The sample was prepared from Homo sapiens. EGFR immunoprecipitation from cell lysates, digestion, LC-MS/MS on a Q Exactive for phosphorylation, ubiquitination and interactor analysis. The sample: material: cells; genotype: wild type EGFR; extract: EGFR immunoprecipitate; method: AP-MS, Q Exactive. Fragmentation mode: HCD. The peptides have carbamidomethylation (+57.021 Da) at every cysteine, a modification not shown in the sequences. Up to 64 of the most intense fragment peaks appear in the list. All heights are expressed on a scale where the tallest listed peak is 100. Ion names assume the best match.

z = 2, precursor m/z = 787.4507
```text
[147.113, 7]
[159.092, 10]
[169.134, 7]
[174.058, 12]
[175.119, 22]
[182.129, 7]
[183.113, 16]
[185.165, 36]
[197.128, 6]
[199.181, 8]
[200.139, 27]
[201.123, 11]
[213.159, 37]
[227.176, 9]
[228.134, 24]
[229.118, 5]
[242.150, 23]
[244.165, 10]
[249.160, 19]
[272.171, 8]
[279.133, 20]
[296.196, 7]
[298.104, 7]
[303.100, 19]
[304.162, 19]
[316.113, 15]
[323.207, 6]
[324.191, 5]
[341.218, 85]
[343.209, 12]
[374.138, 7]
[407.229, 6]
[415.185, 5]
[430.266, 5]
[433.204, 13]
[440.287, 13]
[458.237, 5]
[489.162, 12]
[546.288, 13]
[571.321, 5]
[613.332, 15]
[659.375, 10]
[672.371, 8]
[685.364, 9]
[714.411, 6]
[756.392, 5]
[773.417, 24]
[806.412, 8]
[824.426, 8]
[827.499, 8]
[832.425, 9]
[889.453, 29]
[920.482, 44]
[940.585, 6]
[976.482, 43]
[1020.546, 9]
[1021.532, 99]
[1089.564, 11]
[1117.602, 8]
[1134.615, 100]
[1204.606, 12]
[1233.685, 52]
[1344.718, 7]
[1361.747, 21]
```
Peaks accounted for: 175.119 -> y1+ +R, 304.162 -> y2+ +E, 433.204 -> y3+ +E, 546.288 -> y4+ +L, 659.375 -> y5+ +L, 773.417 -> y6+ +N, 920.482 -> y7+ +F, 1021.532 -> y8+ +T, 1134.615 -> y9+ +L, 1233.685 -> y10+ +V, 1361.747 -> y11+ +Q, 213.159 -> b2+ +VL, 341.218 -> b3+ +Q, 440.287 -> b4+ +V, 756.392 -> y6-NH3+, 1344.718 -> y11-NH3+, 672.371 -> y11-H2O++, 323.207 -> b3-H2O+, 324.191 -> b3-NH3+, 185.165 -> a2+, 199.181 -> internal-LL-CO, 200.139 -> internal-QV-CO, 227.176 -> internal-LL, 228.134 -> internal-QV, 242.150 -> internal-LQ
Top hit: VLQVLTFNLLEER
P(correct): 99%
PTMs: none
Molecular formula: C72H120N18O21
Mass error: -0.4 ppm
Cleavages seen: 11 of 12
Protein: Engulfment and cell motility protein 2 (ELMO2, Q96JJ3)
Order not fixed by the main ion series: V1-L2